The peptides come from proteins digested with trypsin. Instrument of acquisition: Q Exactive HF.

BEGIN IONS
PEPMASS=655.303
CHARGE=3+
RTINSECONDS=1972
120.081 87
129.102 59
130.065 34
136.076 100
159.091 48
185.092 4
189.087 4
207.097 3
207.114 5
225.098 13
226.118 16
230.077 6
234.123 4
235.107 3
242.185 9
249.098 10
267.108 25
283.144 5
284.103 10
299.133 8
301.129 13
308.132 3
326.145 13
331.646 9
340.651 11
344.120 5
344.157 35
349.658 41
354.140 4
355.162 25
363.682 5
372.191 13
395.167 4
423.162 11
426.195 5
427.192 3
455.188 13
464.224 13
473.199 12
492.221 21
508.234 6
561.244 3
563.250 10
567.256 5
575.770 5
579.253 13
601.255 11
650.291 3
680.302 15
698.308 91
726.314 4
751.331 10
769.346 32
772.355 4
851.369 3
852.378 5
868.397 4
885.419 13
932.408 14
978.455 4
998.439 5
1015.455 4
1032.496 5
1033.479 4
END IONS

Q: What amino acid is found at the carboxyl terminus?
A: T = threonine.

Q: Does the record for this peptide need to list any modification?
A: No, none.

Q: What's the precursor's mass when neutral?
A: The calculation (m/z − 1.00728) × 3 returns 1962.887 Da.

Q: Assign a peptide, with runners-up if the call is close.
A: LKNDNWNFYAPQEHST - 99%

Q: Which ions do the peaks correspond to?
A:
136.076	immonium Y
698.308	y6
120.081	immonium F
159.091	immonium W
349.658	y6^2
344.157	y3
769.346	y7
355.162	int. PQE
267.108	int. EH
492.221	int. PQEH
226.118	int. PQ
680.302	y6-H2O
932.408	y8
301.129	y5^2
579.253	int. PQEHS
455.188	y4-H2O
885.419	b7
326.145	y3-H2O
225.098	int. HS
473.199	y4
601.255	y5
340.651	y6-H2O^2
249.098	int. EH-H2O
751.331	y7-H2O
242.185	b2
230.077	int. ND
508.234	b8-NH3^2
1032.496	b8
344.120	int. NDN
426.195	int. APQE
207.114	int. YA-CO
395.167	int. QEH
868.397	b7-NH3
189.087	y2-H2O
354.140	int. EHS
1015.455	b8-NH3
207.097	y2
235.107	int. YA

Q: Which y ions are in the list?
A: y2, y3, y4, y5, y6, y7 and y8.

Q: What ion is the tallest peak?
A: m/z 136.076 corresponds to immonium Y, i.e. the immonium ion of tyrosine.